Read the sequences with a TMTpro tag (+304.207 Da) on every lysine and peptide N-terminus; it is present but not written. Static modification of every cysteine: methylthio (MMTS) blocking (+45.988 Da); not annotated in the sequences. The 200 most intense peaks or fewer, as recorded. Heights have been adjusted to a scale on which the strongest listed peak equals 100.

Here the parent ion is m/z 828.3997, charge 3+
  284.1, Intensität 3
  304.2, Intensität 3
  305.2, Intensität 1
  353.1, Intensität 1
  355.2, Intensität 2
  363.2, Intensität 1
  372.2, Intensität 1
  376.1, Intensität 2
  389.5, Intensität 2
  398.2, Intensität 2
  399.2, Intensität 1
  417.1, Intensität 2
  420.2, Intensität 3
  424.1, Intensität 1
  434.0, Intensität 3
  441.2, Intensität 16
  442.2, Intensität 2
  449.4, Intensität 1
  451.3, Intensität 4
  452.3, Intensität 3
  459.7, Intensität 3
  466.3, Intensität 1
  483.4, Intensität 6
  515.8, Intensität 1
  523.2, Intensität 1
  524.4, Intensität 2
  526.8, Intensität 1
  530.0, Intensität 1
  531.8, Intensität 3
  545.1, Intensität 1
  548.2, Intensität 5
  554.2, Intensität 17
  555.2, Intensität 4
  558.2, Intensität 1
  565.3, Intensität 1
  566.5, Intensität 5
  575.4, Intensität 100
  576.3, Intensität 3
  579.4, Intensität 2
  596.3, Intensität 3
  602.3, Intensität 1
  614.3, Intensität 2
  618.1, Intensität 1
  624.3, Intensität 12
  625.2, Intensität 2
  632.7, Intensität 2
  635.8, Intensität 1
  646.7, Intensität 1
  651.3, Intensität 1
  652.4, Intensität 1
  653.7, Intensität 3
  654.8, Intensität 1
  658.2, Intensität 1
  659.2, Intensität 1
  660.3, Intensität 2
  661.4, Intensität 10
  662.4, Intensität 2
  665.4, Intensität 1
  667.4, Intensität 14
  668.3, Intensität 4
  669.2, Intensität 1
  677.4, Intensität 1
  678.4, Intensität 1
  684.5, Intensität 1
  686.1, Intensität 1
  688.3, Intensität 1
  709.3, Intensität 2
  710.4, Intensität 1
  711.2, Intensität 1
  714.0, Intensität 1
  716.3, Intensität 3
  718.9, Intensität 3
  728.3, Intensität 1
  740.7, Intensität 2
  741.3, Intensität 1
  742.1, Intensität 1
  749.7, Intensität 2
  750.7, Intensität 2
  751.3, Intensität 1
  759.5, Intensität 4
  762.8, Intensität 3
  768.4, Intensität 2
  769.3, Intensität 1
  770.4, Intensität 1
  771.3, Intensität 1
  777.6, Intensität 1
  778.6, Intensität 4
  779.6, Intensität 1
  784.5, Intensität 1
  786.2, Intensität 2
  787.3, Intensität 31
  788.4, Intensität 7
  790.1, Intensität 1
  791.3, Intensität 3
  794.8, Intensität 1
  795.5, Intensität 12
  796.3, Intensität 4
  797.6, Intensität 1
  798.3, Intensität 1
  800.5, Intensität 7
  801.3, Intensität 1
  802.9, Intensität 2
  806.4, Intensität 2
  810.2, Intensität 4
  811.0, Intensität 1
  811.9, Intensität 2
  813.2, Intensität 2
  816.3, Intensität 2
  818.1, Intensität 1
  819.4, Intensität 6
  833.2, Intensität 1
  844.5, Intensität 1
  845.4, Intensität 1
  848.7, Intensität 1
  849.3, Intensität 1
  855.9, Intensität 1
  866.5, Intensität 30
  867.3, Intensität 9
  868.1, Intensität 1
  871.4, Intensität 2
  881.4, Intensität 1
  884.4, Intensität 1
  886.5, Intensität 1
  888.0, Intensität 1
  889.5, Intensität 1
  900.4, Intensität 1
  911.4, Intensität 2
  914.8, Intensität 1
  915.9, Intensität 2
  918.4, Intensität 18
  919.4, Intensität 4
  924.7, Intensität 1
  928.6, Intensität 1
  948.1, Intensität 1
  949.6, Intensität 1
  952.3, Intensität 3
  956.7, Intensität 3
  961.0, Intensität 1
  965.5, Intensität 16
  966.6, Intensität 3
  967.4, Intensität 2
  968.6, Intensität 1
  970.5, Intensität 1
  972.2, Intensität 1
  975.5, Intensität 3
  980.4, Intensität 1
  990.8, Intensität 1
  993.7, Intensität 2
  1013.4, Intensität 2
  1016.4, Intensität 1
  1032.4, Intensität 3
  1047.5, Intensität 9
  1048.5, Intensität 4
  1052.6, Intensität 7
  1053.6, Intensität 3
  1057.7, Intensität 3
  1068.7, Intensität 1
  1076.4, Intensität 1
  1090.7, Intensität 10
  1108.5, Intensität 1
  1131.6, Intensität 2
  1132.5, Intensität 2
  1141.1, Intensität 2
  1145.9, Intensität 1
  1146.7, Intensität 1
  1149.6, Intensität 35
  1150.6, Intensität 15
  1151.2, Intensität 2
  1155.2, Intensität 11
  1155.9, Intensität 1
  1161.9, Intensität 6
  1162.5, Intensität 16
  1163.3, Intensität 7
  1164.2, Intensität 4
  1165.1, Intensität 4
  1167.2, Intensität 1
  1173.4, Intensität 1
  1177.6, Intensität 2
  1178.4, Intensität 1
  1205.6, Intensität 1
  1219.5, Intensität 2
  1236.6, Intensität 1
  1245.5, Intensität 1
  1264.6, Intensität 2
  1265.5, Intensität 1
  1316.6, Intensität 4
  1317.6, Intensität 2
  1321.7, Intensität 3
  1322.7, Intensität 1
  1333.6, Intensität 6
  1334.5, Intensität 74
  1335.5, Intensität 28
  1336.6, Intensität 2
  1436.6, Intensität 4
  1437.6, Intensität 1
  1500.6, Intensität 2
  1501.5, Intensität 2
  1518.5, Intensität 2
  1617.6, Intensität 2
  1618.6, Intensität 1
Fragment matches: 304.2 -> y2 +ER, 441.2 -> y3 +H, 554.2 -> y4 +L, 667.4 -> y5 +L, 795.5 -> y6 +Q, 866.5 -> y7 +A, 965.5 -> y8 +V, 1052.6 -> y9 +S, 1149.6 -> y10 +P, 575.4 -> y10++, 1264.6 -> y11 +D, 632.7 -> y11++, 1321.7 -> y12 +G, 661.4 -> y12++, 1436.6 -> y13 +D, 718.9 -> y13++, 1032.4 -> y18++, 420.2 -> b1 +D, 624.3 -> b3 +GF, 787.3 -> b4 +Y, 918.4 -> b5 +M, 1047.5 -> b6 +E, 1162.5 -> b7 +D, 1219.5 -> b8 +G, 1334.5 -> b9 +D, 716.3 -> b10++ +P, 1617.6 -> b12 +SV, 1090.7 -> b17++, 1155.2 -> b18++ +E, 596.3 -> a3, 442.2 -> y3 M+1, 555.2 -> y4 M+1, 625.2 -> b3 M+1, 668.3 -> y5 M+1, 788.4 -> b4 M+1, 796.3 -> y6 M+1, 867.3 -> y7 M+1, 919.4 -> b5 M+1, 966.6 -> y8 M+1, 1048.5 -> b6 M+1, 1053.6 -> y9 M+1, 1150.6 -> y10 M+1, 1163.3 -> b7 M+1, 1265.5 -> y11 M+1, 1322.7 -> y12 M+1, 1335.5 -> b9 M+1, 1437.6 -> y13 M+1, 1618.6 -> b12 M+1
Top candidate: DGFYMEDGDPSVAQLLHER [0.99]
Formula: C102[13C]7H164N26[15N]2O36S
Precursor mass error: +0.5 ppm
Bonds covered: 17 of 18
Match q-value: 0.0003
Protein: Chromodomain-helicase-DNA-binding protein 7 (CHD7, Q9P2D1)
Organism: Homo sapiens
Stretches of unproven order: G2-F3

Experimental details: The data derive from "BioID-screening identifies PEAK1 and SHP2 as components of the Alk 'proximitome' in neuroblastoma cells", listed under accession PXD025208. organism=Homo sapiens. Conditions of this sample: strain: neuroblastoma cell line expressing inducible ALK-BirA*; material: cells; extract: streptavidin pull-down of biotinylated proteins. The protease used was trypsin. Spectra were recorded on Orbitrap Fusion Lumos using CID fragmentation. The fragment scans are low resolution (about ±0.5 m/z).